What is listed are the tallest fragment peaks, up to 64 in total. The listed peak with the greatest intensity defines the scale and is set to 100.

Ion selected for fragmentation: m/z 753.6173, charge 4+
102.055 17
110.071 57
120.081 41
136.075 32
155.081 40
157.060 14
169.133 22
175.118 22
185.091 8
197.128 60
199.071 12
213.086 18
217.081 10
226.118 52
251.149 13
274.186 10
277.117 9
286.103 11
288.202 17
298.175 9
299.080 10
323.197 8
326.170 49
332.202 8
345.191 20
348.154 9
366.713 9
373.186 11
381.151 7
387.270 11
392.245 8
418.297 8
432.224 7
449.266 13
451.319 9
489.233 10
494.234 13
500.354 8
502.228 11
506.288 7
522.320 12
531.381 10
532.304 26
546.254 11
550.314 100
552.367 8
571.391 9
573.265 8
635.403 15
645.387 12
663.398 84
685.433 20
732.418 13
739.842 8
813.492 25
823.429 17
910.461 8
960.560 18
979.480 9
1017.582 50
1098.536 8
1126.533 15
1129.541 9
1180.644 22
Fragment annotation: 432.224 y3, 1129.541 y9, 392.245 b1, 449.266 b2, 550.314 b3, 663.398 b4, 823.429 b5, 910.461 b6, 1126.533 b8, 532.304 b3-H2O, 645.387 b4-H2O, 979.480 b7-H2O, 522.320 a3, 635.403 a4, 1098.536 a8, 226.118 internal-PGA, 348.154 internal-AFE, 373.186 internal-PGAF, 381.151 internal-NEH, 494.234 internal-HLNE, 502.228 internal-PGAFE, 573.265 internal-PGAFEA, 102.055 imm E, 110.071 imm H, 120.081 imm F, 136.075 imm Y
First choice: [TMTpro]-SGTIC[Carbamidomethyl]SSELPGAFEAAGFHLNEHLY
Reliability: fairly high, 90%
Modified residues: a TMTpro tag on the N-terminus and carbamidomethylation on C5; Molecular formula: C128[13C]7H200N32[15N]2O42S; Theoretical neutral mass: 3010.4456 Da; Precursor mass error: -1.8 ppm; Protein match: Calpain small subunit 1 (CAPNS1, P04632); Location: 186-210; Organism: Homo sapiens; Measured neutral mass: 3010.440 Da

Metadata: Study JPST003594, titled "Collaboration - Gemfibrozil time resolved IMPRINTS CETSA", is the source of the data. Sampled organism(s): Homo sapiens. Time-resolved IMPRINTS-CETSA (thermal shift proteomics) study of PC3 prostate cancer cells treated with 1 mM gemfibrozil, to find proteins whose thermal stability changes over time after treatment. DMSO control and four treatment times (30 min, 2 h, 6 h, 12 h) in three biological replicates were TMT16-multiplexed per heating temperature and fractionated before LC-MS. Sample conditions: strain: PC3; fraction: 8. Digestion enzyme: trypsin. Fragmentation: HCD; instrument: Q Exactive.